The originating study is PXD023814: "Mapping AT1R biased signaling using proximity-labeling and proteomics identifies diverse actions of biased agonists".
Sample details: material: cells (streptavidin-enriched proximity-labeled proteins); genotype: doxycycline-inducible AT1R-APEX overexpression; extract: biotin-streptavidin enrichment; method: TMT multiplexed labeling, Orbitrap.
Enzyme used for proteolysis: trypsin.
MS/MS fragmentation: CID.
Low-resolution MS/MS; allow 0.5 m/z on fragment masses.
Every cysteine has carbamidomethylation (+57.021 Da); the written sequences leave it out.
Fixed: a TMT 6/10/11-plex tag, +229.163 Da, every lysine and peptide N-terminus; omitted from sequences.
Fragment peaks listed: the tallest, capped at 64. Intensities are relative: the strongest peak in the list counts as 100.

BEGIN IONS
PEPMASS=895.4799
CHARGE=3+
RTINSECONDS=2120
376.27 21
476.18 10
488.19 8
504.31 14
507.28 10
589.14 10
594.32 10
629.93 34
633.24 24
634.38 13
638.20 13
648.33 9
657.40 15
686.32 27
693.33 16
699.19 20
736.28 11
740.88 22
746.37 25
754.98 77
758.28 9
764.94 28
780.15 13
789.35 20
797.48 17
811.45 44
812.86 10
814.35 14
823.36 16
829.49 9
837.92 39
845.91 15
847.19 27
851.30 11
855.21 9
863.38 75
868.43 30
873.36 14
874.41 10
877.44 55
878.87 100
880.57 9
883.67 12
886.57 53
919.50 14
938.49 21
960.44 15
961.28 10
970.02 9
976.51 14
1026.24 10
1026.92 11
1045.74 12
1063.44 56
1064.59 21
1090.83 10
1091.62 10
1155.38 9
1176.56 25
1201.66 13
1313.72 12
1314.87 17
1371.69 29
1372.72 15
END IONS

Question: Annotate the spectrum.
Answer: 376.27: y1 +K | 504.31: y2 +Q | 633.24: y3 +E | 746.37: y4 +L | 976.51: y6 +ET | 1063.44: y7 +S | 1176.56: y8 +I | 1313.72: y9 +H | 657.40: y9²⁺ | 594.32: b8²⁺ | 629.93: b9²⁺ +A | 1371.69: b10 +I | 686.32: b10²⁺ | 754.98: b11²⁺ +H | 811.45: b12²⁺ +I | 919.50: b14²⁺ +SE | 970.02: b15²⁺ +T | 1026.92: b16²⁺ +L | 845.91: b13-H2O²⁺ | 873.36: a5 | 634.38: y3 iso1 | 1064.59: y7 iso1 | 1372.72: b10 iso1

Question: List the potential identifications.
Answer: ERQEEQSAAIHISETLEQK
P(correct): 99%

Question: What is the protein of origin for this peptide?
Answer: Band 4.1-like protein 3 (EPB41L3, Q9Y2J2), residues 925 to 943.

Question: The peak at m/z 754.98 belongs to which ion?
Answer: m/z 754.98 is identified as b11²⁺, representing the first 11 residues (ERQEEQSAAIH), charge 2+.

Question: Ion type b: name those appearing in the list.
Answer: b8, b9, b10, b11, b12, b14, b15 and b16.